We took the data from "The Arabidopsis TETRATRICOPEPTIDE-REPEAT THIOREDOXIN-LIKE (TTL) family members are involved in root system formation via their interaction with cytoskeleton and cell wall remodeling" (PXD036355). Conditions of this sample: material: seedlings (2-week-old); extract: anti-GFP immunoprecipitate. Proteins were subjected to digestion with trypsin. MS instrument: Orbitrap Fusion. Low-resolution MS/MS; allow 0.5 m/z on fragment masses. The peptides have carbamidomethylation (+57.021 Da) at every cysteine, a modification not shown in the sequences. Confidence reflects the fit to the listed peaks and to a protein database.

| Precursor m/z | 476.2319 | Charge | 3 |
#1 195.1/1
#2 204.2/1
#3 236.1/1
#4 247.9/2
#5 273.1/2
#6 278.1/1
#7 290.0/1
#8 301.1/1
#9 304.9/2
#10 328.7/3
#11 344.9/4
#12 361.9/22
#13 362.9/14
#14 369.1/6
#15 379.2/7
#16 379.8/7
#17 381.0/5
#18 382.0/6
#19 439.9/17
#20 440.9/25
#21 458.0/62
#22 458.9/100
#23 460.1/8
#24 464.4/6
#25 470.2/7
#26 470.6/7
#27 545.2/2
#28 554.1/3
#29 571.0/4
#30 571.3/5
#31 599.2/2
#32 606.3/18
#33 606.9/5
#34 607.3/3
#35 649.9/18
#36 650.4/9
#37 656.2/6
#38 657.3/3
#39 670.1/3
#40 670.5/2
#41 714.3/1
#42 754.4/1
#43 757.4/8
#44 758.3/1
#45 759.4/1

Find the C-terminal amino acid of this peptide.
K = lysine.

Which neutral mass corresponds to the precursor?
Mass (neutral) 1425.674 Da, computed as (m/z − 1.00728) × 3.

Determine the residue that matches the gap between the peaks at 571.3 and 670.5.
The observed gap, 99.2, agrees with the residue mass of valine (V), 99.1.

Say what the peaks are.
y6 = 656.2, y6²⁺ = 328.7, y7 +T = 757.4, y7²⁺ = 379.2, y11²⁺ = 606.3, y12²⁺ +S = 649.9, b5 = 571.3, b6 +V = 670.5, y6 M+1 = 657.3, y7 M+1 = 758.3

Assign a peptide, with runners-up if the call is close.
KSPEEVTGEEHGK (99%)

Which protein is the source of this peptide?
PYK10-binding protein 1 (PBP1, O04314), residues 195 to 207; number of other genes with the same peptide: 5.